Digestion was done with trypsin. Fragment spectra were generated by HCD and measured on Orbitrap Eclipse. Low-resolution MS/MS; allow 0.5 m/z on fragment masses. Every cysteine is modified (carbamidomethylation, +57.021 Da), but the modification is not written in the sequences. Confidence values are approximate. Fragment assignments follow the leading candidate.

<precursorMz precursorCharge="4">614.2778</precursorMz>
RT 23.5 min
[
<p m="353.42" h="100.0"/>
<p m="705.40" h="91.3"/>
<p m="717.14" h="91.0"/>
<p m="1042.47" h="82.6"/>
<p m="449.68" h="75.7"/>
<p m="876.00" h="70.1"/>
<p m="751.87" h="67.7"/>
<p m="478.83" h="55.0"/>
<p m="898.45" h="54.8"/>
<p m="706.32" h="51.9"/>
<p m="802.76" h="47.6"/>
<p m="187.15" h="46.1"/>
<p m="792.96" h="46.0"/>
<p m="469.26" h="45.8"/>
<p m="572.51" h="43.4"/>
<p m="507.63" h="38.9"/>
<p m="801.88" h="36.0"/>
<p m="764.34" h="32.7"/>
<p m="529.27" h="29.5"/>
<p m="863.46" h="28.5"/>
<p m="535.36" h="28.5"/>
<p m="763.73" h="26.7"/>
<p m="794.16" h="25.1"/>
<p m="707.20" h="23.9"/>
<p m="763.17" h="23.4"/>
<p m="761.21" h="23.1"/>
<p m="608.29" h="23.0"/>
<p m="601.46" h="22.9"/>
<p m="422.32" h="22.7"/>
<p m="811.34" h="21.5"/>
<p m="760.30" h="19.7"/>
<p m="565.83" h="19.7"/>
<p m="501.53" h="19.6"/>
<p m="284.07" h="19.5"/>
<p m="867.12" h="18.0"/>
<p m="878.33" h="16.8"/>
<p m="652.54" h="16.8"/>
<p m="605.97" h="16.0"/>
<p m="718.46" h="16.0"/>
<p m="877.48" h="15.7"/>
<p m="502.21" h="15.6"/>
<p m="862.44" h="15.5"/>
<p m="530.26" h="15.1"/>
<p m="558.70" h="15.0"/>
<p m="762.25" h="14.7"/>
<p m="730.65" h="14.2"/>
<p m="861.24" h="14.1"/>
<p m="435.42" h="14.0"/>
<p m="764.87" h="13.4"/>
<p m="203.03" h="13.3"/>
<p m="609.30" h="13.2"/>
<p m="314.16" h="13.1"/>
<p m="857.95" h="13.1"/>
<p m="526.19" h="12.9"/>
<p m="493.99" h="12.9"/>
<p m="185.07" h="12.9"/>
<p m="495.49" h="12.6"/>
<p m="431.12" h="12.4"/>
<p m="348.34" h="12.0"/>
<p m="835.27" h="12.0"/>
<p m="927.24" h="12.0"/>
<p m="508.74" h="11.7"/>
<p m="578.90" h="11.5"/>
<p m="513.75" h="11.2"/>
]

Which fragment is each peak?
422.32 is y3, 608.29 is y4, 705.40 is y5, 353.42 is y5(2+), 857.95 is y13(2+), 877.48 is b8, 652.54 is b11(2+), 435.42 is b11(3+), 717.14 is b12(2+), 760.30 is b13(2+), 811.34 is b14(2+), 801.88 is b14-18(2+), 507.63 is b9(2+) or b13(3+), 572.51 is b10(2+) or y13(3+), 706.32 is y5 iso1

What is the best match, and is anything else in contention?
AERPQTGHHECESTEPWFQK
Chance of being right: 99%